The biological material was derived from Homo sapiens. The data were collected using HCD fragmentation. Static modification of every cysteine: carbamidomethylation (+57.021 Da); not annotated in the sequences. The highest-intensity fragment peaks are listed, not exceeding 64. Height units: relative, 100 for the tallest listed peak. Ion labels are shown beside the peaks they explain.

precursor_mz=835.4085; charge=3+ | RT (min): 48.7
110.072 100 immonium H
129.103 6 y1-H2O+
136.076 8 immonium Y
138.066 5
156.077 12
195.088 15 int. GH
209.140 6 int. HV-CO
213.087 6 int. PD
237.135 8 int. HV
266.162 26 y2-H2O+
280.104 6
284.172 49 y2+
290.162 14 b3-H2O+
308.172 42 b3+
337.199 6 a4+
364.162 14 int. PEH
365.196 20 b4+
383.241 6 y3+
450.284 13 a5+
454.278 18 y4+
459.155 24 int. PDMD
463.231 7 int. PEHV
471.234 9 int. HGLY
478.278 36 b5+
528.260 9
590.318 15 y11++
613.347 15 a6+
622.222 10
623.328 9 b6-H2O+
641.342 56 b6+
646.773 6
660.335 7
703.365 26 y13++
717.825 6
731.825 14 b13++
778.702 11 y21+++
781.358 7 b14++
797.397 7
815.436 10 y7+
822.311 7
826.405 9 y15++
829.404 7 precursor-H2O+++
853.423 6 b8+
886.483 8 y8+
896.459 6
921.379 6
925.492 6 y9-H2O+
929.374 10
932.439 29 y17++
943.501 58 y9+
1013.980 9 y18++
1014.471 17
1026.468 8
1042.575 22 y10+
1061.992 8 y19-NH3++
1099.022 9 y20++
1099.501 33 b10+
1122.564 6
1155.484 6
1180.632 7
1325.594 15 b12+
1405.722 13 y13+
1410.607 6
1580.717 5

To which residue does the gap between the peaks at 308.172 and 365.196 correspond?
The step is 57.024; glycine (G) has residue mass 57.021 and matches it.

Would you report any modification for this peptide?
No modifications to list.

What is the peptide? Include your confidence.
LGHGLYPDMDPEHVGAFVDAVHK
Assignment confidence: high, 99%
Other contenders: none